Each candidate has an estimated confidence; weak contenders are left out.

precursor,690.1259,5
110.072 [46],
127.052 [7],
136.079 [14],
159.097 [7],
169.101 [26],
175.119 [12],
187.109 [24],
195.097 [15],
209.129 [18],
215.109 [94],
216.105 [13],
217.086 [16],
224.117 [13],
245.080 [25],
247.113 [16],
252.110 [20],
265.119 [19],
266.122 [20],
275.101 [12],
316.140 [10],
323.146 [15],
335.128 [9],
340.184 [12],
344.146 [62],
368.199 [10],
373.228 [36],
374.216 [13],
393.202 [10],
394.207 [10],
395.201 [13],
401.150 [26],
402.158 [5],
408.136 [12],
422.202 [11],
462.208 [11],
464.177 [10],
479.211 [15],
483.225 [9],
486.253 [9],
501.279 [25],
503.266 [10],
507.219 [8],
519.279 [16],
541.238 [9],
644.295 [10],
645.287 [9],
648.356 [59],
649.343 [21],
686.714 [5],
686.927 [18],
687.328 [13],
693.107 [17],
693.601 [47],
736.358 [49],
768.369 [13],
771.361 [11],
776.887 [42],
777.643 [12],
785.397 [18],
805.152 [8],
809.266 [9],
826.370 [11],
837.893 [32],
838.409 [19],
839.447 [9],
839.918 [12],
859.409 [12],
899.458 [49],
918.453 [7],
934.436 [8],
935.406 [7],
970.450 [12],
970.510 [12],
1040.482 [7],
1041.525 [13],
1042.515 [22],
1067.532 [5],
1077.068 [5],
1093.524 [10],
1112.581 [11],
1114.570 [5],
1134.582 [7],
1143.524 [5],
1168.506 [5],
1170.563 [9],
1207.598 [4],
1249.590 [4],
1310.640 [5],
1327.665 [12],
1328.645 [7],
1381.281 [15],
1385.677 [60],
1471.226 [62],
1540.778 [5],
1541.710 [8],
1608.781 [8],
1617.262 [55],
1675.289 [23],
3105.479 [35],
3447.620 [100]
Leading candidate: VDEYGNPVAGHGVGTGMGAHGGVGTGAAAGGHFQPTR
How sure: very likely
Competing matches: none
Modifications: none | Mass error: -1.1 ppm
Peak labels: immonium H = 110.072; immonium Y = 136.079; y1 = 175.119; a2 = 187.109; internal GHG = 252.110; internal AGHG = 323.146; b3 = 344.146; y6(2+) = 393.202; internal EYGN = 464.177; y4 = 501.279; y5 = 648.356; parent-17(5+) = 686.714; y6-17 = 768.369; y6 = 785.397; b28(3+) = 826.370; y8 = 899.458; y10 = 1041.525; y11 = 1112.581; y14-17 = 1310.640; y14 = 1327.665; y17 = 1540.778

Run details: Experimental condition: organism: Hordeum vulgare; material: seed embryo; extract: phosphopeptide enrichment (HAMMOC). Digestion of the proteins employed trypsin. Which instrument? TripleTOF 5600.